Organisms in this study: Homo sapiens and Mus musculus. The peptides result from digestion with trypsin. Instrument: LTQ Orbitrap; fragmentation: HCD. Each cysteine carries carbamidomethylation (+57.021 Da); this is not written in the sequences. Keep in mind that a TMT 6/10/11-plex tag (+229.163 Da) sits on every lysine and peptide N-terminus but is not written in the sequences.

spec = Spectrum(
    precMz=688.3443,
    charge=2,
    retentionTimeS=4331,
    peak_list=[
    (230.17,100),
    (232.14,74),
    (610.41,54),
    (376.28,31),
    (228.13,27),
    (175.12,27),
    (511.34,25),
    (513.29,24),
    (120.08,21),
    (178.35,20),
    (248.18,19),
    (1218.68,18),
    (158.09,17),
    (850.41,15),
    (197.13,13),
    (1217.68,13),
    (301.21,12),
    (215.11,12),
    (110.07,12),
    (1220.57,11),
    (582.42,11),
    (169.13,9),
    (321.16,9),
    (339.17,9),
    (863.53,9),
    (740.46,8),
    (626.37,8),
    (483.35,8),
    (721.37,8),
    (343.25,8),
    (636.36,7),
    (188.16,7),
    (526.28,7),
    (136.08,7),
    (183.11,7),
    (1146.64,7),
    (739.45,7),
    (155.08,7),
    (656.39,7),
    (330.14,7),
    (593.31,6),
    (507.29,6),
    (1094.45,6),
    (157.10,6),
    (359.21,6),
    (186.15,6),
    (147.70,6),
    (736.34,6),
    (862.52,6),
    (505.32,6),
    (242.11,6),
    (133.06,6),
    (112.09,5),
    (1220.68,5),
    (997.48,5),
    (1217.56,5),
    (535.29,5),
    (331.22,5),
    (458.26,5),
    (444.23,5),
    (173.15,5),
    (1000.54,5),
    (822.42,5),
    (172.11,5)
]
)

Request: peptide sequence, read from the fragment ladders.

For precursor m/z 688.3443 and charge 2+: neutral mass 1374.674 Da.

y ions, from the C-terminus, starting at water plus a proton (19.018):
y1 175.12: +156.10 = R
y2 232.14: +57.02 = G
y4 526.28: +294.14 = a gap consistent with F + F
What remains between the final y ion and the whole peptide (MH+)? 849.40 = a stretch that the mass alone does not identify

Reading from the N-terminal end, the b series starts at a proton (1.007):
b1 359.21: +358.20 = E with the terminal +229.16
b3 593.31: +234.10 = perhaps A + Y, or F + S, or H + P (order unknown)
b4 721.37: +128.06 = Q
b5 850.41: +129.04 = E
b6 997.48: +147.07 = F
Subtracting water and the last b ion from MH+: 360.19 = a stretch that the mass alone does not identify

b 997.48 plus y 232.14 differs from the neutral mass plus two protons by 147.07 = F

Together the steps give E[234.10]QEFFGR, with each open stretch written as its mass.

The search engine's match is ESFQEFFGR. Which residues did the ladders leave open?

234.10 Da is SF, whose residues add up to 234.100.
The peptide's calculated mass is 1374.677 Da.

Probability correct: 99%
Labelled peaks:
immonium R-NH3 112.09
immonium F 120.08
y1-NH3 158.09
y1 175.12
y2-NH3 215.11
intact tag 230.17
y2 232.14
a1 331.22
b1 359.21
y4 526.28
b3 593.31
b4 721.37
a5 822.42
b5 850.41
b6 997.48